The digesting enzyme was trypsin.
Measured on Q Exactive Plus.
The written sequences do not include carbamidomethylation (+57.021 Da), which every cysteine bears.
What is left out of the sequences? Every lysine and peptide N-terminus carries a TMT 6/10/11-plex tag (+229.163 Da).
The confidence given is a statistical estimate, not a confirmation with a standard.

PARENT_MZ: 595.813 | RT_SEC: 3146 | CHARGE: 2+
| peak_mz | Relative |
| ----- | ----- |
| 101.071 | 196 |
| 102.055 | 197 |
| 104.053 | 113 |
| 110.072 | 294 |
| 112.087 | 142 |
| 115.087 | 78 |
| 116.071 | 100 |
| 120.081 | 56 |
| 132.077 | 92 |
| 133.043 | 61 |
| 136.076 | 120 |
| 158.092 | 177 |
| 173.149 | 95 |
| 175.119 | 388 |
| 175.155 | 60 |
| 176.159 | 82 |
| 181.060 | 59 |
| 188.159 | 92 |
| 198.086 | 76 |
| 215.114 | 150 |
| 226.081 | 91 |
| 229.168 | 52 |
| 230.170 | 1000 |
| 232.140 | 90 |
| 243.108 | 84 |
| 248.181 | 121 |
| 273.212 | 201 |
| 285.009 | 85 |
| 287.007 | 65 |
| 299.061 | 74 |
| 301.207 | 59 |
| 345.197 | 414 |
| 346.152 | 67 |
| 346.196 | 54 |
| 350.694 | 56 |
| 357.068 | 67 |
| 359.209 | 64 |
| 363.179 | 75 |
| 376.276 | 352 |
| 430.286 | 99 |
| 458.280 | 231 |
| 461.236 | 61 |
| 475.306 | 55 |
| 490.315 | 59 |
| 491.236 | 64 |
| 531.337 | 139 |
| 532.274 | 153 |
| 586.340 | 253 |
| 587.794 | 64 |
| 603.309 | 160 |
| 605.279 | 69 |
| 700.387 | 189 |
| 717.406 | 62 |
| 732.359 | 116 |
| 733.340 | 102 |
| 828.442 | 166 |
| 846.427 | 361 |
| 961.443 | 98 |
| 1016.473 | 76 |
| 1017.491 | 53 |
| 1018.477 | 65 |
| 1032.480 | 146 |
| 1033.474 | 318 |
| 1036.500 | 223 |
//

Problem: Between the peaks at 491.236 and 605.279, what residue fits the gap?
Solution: The gap amounts to 114.043; the matching residue is asparagine (N) at residue mass 114.043.

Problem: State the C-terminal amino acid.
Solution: The residue is arginine (R).

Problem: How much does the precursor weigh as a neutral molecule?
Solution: That works out to 1189.611 Da: (m/z − 1.00728) × 2.

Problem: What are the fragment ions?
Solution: 175.119 = y1 +R, 232.140 = y2 +G, 363.179 = y3 +M, 491.236 = y4 +Q, 605.279 = y5 +N, 733.340 = y6 +Q, 846.427 = y7 +I, 345.197 = b1 +D, 458.280 = b2 +I, 586.340 = b3 +Q, 700.387 = b4 +N, 828.442 = b5 +Q, 158.092 = y1-NH3, 215.114 = y2-NH3, 346.152 = y3-NH3, 430.286 = a2, 101.071 = imm. Q, 104.053 = imm. M, 112.087 = imm. R-NH3, 230.170 = tag ion

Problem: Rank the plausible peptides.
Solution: DIQNQMGR
Match confidence: confident, 99%
Not ruled out: n/a

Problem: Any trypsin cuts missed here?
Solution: Count: 0.

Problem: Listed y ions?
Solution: y1, y2, y3, y4, y5, y6 and y7.

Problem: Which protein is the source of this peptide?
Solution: Ecotropic viral integration site 2A (EVI2A, A0A8C0T110), residues 42 to 49.